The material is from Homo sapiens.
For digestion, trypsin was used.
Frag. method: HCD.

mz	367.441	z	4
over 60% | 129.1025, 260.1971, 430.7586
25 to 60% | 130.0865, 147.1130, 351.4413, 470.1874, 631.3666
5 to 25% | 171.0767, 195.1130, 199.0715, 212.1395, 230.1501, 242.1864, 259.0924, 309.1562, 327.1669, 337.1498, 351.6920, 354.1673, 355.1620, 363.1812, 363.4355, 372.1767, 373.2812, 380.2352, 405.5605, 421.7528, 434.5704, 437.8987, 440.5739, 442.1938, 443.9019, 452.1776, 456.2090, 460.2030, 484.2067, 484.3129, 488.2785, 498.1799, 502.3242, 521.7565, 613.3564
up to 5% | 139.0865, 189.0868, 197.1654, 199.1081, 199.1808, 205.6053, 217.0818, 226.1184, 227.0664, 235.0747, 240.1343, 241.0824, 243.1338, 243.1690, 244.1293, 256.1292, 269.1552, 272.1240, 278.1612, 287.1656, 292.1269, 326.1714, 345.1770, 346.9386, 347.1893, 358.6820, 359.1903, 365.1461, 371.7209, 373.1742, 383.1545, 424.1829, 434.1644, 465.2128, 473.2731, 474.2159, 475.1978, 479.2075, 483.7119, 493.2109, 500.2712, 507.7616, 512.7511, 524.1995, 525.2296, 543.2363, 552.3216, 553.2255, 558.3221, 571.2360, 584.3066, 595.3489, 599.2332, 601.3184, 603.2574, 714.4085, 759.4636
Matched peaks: 147.11: y1 +K, 260.20: y2 +L, 373.28: y3 +I, 502.32: y4 +E, 631.37: y5 +E, 759.46: y6 +K, 380.24: y6++, 430.76: y7++ +T, 552.32: y9++ +KD, 440.57: y11+++ +SE, 235.07: b2 +M[Oxidation]S, 129.10: y1-H2O, 130.09: y1-NH3, 242.19: y2-H2O, 243.17: y2-NH3, 484.31: y4-H2O, 613.36: y5-H2O, 371.72: y6-NH3++, 421.75: y7-H2O++, 171.08: b2-CH4SO, 474.22: b8-H2O++, 351.44: precursor-CH4SO++++, 363.18: precursor-NH3++++, 327.17: internal SEK-H2O, 345.18: internal SEK, 354.17: internal EEI-H2O, 355.16: internal EKD-H2O, 359.19: internal TKE, 372.18: internal EEI, 373.17: internal EKD, 460.20: internal SEKD, 473.27: internal KDTK, 500.27: internal KEEI, 351.69: precursor-CH4SO++++ iso1, 363.44: precursor-NH3++++ iso1
Best hit: M[Oxidation]SEKDTKEEILK, confident
Mods: oxidation on M1; Share of listed intensity explained: 63%; Backbone bonds with an ion: 10 of 11; Neutral mass: 1465.735 Da; Order not shown by the fragments: K4-D5